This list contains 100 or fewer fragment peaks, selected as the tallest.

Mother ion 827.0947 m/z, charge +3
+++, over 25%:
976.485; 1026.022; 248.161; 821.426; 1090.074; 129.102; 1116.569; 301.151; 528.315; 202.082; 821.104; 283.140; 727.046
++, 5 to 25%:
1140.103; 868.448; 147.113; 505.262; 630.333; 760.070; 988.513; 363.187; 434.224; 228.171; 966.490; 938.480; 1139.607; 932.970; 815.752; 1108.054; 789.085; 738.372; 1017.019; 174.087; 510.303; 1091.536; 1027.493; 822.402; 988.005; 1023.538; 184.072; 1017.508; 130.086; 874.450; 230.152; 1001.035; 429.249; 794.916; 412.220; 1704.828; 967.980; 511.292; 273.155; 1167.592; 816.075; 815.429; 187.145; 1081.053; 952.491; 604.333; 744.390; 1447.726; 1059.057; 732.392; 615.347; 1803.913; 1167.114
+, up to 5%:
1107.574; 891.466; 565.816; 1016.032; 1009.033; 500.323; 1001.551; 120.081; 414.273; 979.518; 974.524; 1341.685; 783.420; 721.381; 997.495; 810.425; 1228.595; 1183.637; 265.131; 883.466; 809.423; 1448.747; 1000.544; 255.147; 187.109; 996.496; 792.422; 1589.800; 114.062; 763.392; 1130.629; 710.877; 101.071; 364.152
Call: NSVKVSEFLSEERLEQVAADTK (confidence 99%)
Mass error: +0.8 ppm; From protein: Malate dehydrogenase (mdh, F0RGC3); Location: 190-211; Taxon: Cellulophaga lytica
Fragment matches: y17 2+ = 976.485 | y18 2+ = 1026.022 | y2 = 248.161 | precursor-NH3 3+ = 821.426 | y19 2+ = 1090.074 | y1-H2O = 129.102 | b20 2+ = 1116.569 | b3 = 301.151 | b5 = 528.315 | b2 = 202.082 | precursor-H2O 3+ = 821.104 | b3-H2O = 283.140 | y19 3+ = 727.046 | y20 2+ 13C = 1140.103 | y15 2+ = 868.448 | y1 = 147.113 | y5 = 505.262 | y11 2+ = 630.333 | y20 3+ = 760.070 | b17 2+ 13C = 988.513 | y3 = 363.187 | y4 = 434.224 | int(VK) = 228.171 | b16 2+ = 938.480 | y20 2+ = 1139.607 | y16 2+ = 932.970 | b20-NH3 2+ = 1108.054 | y21 3+ = 789.085 | y13 2+ = 738.372 | y18-H2O 2+ = 1017.019 | a2 = 174.087 | b5-H2O = 510.303 | b17 2+ = 988.005 | b18 2+ = 1023.538 | b2-H2O = 184.072 | y18-NH3 2+ = 1017.508 | y1-NH3 = 130.086 | b15 2+ = 874.450 | y2-H2O = 230.152 | b4 = 429.249 | y14 2+ = 794.916 | b4-NH3 = 412.220 | y17-NH3 2+ = 967.980 | b5-NH3 = 511.292 | a3 = 273.155 | y19-H2O 2+ = 1081.053 | y6 = 604.333 | b7 = 744.390 | b19 2+ = 1059.057 | y7 = 732.392 | b6 = 615.347 | b20-H2O 2+ = 1107.574 | b8 = 891.466 | y10 2+ = 565.816 | a5 = 500.323 | Imm-F = 120.081 | int(SVKV) = 414.273 | y9 = 974.524 | int(SV) = 187.109 | y10 = 1130.629 | Imm-Q = 101.071 | int(SEF) = 364.152

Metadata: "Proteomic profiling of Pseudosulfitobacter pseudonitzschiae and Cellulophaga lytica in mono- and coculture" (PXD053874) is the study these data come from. The study covers Cellulophaga lytica and Pseudosulfitobacter pseudonitzschiae. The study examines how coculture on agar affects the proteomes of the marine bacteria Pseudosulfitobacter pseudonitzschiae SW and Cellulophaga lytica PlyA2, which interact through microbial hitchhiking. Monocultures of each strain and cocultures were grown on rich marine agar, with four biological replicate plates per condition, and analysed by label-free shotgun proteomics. Sample details: material: cells from agar colonies; medium: RMAR agar (1.2% agar). Digestion was done with trypsin. The spectra come from Orbitrap Exploris 480, and fragmentation was by HCD.